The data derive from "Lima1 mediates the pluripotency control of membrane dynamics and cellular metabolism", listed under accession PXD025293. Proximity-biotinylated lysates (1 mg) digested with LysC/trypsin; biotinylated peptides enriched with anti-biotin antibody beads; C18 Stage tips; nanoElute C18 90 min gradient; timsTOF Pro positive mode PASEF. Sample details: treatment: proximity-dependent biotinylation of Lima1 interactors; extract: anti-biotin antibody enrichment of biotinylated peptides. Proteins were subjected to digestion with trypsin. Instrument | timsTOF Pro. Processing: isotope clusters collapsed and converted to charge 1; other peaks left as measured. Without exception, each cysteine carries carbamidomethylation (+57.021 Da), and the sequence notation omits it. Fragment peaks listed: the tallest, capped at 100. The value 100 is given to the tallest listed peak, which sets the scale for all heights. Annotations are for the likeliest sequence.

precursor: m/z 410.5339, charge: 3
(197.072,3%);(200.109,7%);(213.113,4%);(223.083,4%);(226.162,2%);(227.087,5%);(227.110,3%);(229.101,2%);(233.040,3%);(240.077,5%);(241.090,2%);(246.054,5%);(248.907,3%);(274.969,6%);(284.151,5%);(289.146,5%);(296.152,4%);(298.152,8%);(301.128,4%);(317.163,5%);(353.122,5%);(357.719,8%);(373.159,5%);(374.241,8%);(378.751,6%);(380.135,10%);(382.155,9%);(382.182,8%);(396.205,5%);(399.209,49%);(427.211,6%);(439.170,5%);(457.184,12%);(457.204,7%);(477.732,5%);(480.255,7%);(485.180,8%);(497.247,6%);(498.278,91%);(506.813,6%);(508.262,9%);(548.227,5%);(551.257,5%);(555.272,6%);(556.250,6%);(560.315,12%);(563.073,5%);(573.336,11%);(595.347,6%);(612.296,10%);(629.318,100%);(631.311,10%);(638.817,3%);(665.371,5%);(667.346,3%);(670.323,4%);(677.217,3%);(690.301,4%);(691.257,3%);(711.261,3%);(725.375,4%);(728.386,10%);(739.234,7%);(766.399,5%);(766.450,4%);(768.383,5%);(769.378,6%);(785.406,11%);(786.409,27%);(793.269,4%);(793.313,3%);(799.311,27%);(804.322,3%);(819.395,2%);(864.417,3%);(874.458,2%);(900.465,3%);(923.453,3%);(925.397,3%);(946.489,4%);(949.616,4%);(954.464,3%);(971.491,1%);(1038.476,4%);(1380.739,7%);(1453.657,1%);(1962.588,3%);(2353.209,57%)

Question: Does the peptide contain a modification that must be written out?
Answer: No reportable modification.

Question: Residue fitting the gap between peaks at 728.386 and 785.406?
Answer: It works out to 57.020, which fits glycine (G) (residue mass 57.021).

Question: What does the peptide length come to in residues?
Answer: It contains 11 residues.

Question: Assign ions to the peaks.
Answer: y3 (399.209), y3 2+ (200.109), y4 (498.278), y5 (629.318), y6 (728.386), y7 (785.406), y8 (971.491), y3-NH3 (382.182), y5-NH3 (612.296), y7-NH3 (768.383), y8-NH3 (954.464), y8-NH3 2+ (477.732), b3-H2O (241.090), b5-NH3 (485.180), int. GWG (301.128)

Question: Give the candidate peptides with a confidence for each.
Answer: SNGWGVMVSHR (prob. 0.99)

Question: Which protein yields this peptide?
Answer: Alpha-enolase (Eno1, P17182), residues 362 to 372 (shared; other genes: 1).

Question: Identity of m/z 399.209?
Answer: Peak m/z 399.209 -> y3: the last 3 residues (SHR), charge 1+.